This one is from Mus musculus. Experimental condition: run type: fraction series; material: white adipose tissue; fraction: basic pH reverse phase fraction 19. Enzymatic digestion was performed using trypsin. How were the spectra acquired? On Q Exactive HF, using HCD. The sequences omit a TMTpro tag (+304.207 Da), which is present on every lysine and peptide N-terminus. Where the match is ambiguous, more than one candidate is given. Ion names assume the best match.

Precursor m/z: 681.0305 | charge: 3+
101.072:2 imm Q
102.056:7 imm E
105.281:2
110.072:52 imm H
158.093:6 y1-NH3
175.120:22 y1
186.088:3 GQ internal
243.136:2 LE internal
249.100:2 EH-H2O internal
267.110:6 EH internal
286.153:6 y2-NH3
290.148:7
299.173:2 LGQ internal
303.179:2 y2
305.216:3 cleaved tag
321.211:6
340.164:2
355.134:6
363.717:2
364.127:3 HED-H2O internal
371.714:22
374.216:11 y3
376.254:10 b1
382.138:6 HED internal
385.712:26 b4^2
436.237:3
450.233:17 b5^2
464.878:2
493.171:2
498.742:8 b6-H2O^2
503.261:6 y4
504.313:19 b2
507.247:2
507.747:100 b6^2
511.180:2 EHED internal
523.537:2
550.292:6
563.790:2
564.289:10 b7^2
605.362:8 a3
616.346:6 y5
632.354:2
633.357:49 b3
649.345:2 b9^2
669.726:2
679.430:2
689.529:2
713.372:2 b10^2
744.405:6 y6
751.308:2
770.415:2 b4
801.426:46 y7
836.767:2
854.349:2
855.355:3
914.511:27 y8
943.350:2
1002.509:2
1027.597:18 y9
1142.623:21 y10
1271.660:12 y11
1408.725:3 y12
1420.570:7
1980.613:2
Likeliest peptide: AQEHEDLLGQLEAQR (confident, 99%)
Modifications: only the fixed ones | Matched intensity: 85% | Backbone bonds with an ion: 14 of 14 | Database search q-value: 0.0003 | Protein: Ciliary rootlet coiled-coil protein 2 (Crocc2, F6XLV1) | Taxon: Mus musculus | Measured neutral mass: 2040.070 Da